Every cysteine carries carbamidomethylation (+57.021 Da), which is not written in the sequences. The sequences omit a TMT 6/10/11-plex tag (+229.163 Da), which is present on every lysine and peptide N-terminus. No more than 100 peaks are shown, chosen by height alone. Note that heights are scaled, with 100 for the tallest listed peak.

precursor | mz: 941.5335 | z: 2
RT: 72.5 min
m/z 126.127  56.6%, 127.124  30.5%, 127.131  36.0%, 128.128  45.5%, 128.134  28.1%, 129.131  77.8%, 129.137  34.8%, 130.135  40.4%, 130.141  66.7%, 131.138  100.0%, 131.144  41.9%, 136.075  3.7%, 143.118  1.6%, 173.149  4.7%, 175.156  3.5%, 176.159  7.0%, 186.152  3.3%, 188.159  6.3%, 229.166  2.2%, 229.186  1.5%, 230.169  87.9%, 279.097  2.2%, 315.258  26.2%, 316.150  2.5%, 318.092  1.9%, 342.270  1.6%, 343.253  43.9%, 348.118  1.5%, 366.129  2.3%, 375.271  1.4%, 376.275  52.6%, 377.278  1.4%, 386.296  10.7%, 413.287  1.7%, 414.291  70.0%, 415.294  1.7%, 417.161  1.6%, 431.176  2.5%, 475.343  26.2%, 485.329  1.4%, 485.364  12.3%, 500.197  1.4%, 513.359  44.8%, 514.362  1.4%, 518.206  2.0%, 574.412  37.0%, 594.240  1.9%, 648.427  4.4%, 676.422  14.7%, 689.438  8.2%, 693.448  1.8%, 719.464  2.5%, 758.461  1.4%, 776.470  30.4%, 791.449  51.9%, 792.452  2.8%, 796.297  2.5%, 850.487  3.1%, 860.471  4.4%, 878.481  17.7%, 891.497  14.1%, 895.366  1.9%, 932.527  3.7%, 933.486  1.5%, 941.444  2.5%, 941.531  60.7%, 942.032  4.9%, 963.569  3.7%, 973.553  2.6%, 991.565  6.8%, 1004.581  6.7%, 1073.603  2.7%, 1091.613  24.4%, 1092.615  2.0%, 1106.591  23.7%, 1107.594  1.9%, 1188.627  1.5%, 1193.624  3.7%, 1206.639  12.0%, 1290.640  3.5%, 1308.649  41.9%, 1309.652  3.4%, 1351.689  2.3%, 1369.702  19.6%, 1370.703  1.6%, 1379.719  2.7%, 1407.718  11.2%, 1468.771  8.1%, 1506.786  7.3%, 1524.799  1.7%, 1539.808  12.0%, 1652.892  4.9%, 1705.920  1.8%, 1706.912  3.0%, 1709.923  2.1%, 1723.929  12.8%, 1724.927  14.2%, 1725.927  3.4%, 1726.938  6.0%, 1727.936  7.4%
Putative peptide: LAVYDSLDSDVVK (99%)
Mods: only the fixed ones
Elemental formula: C79[13C]8H142N16[15N]2O27
Monoisotopic mass: 1881.0501 Da
Intensity explained: 93%
Backbone bonds with an ion: 12 of 12
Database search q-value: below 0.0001
Species: Drosophila melanogaster
Residues whose order the peaks leave open: none
Fragment matches: 126.127: tag reporter | 127.124: tag reporter | 127.131: tag reporter | 128.128: tag reporter | 128.134: tag reporter | 129.131: tag reporter | 129.137: tag reporter | 130.135: tag reporter | 130.141: tag reporter | 131.138: tag reporter | 131.144: tag reporter | 136.075: immonium Y | 230.169: tag ion | 279.097: YD internal | 315.258: a1 | 316.150: DSL internal | 318.092: DSD internal | 343.253: b1 | 348.118: YDS-H2O internal | 366.129: YDS internal | 376.275: y1 | 377.278: y1 isotope | 386.296: a2 | 414.291: b2 | 415.294: b2 isotope | 417.161: DSDV internal | 431.176: DSLD internal | 475.343: y2 | 485.364: a3 | 513.359: b3 | 514.362: b3 isotope | 574.412: y3 | 648.427: a4 | 676.422: b4 | 689.438: y4 | 758.461: y5-H2O | 776.470: y5 | 791.449: b5 | 792.452: b5 isotope | 850.487: a6 | 860.471: b6-H2O | 878.481: b6 | 891.497: y6 | 932.527: precursor-H2O++ | 941.531: precursor++ | 942.032: precursor++ isotope | 963.569: a7 | 973.553: b7-H2O | 991.565: b7 | 1004.581: y7 | 1073.603: y8-H2O | 1091.613: y8 | 1092.615: y8 isotope | 1106.591: b8 | 1107.594: b8 isotope | 1188.627: y9-H2O | 1193.624: b9 | 1206.639: y9 | 1290.640: b10-H2O | 1308.649: b10 | 1309.652: b10 isotope | 1351.689: y10-H2O | 1369.702: y10 | 1370.703: y10 isotope | 1379.719: a11 | 1407.718: b11 | 1468.771: y11 | 1506.786: b12 | 1539.808: y12

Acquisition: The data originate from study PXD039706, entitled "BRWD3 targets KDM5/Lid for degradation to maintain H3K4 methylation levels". Biological source: Drosophila melanogaster. The proteins underwent trypsin digestion. Measured on Orbitrap Fusion (HCD).